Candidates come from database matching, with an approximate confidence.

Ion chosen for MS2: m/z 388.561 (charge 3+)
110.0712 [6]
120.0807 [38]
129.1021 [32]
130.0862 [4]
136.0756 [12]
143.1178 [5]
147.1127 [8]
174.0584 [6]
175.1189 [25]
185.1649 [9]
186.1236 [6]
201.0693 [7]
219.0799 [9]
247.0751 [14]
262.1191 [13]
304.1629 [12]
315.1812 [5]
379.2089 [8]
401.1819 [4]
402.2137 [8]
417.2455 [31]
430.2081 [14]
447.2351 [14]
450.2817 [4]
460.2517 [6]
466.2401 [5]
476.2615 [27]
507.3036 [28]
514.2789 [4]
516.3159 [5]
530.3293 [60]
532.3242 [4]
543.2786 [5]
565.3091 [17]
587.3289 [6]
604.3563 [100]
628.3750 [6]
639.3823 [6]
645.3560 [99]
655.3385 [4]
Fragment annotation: 147.1127 = y1 +K | 450.2817 = y3 +FR | 507.3036 = y4 +G | 604.3563 = y5 +P | 186.1236 = b2 +GK | 447.2351 = b4 +FN | 129.1021 = y1-H2O | 130.0862 = y1-NH3 | 587.3289 = y5-NH3 | 315.1812 = b3-H2O | 430.2081 = b4-NH3 | 120.0807 = immonium F
Candidate: GKFNIPGFRK [confident, 99%]
PTMs: none
Calculated mass: 1162.6611 Da
Intensity explained: 38%
Backbone bonds with an ion: 6 of 9

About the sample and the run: Cleavage enzyme: trypsin. Source instrument: Orbitrap Exploris 480.